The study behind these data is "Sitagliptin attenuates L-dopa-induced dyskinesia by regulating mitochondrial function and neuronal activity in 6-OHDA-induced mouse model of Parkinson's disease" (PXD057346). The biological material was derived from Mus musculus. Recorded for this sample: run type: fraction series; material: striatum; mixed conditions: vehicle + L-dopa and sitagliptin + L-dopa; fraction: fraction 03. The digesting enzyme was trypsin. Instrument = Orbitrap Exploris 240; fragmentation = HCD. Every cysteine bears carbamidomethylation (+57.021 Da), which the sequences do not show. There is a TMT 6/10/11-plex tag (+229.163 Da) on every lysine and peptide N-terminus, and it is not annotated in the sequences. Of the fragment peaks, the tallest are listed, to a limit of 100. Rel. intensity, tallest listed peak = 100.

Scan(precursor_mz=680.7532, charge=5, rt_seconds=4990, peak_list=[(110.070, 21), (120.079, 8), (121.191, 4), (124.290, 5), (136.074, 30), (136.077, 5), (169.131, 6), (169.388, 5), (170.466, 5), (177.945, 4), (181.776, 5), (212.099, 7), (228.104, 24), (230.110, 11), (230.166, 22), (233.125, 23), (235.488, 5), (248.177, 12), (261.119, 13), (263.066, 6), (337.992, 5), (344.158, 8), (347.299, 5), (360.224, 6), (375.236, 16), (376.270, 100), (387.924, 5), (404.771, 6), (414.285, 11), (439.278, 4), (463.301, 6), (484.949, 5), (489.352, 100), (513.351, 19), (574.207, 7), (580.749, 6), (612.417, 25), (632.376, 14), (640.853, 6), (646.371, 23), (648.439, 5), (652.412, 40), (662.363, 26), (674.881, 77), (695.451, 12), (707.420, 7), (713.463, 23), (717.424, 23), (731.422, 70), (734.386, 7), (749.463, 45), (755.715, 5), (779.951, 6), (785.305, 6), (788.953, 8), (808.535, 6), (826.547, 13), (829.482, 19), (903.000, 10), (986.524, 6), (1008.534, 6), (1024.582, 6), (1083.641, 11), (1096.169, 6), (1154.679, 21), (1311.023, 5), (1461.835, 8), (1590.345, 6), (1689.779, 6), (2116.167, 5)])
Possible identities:
#1 ALVVTIQEAHGLPVM(ox)DDQTQGSDPYIK (firm)
Formula: C144[13C]8H245N35[15N]2O48S
Error: -14.7 ppm
Explained intensity: 74%
Bonds covered: 18 of 26
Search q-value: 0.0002
Organism: Mus musculus
Neutral mass: 3398.730 Da
Order not shown by the fragments: A1-L2, Q7-E8, D16-Q20, G21-D23
Peaks accounted for:
- 110.070: imm(H)
- 136.074: imm(Y)
- 212.099: internal QT-H2O
- 230.110: internal QT
- 230.166: tag ion
- 233.125: internal PY-CO
- 261.119: internal PY
- 263.066: internal M(ox)D
- 344.158: internal PVM(ox)
- 375.236: y4²⁺
- 376.270: y1
- 414.285: b2
- 489.352: y2
- 513.351: b3
- 574.207: internal PVM(ox)DD
- 612.417: b4
- 646.371: b10²⁺
- 652.412: y3
- 674.881: b11²⁺
- 695.451: b5-H2O
- 713.463: b5
- 731.422: b12²⁺
- 749.463: y4
- 779.951: b13²⁺
- 808.535: b6-H2O
- 826.547: b6
- 829.482: b14²⁺
- 903.000: b15²⁺
- 1008.534: y7
- 1083.641: b8
- 1154.679: b9
- 1461.835: b12